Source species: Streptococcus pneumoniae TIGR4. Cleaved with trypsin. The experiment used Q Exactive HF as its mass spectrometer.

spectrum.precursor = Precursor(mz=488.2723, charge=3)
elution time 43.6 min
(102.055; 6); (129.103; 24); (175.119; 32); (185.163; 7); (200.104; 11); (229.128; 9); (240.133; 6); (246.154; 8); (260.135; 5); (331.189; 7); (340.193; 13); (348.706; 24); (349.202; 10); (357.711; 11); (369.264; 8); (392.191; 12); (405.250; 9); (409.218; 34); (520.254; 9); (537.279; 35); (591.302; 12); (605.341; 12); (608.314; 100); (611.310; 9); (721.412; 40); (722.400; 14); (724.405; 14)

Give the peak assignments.
175.12 [y(1)], 246.15 [y(2)], 409.22 [y(3)], 537.28 [y(4)], 608.31 [y(5)], 229.13 [y(2)-NH3], 392.19 [y(3)-NH3], 520.25 [y(4)-NH3], 240.13 [b(2)-H2O], 611.31 [b(5)-H2O], 724.41 [b(6)-H2O], 102.06 [a(1)], 200.10 [internal-AQ]

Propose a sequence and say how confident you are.
EKKNEIIAQYAR, 99%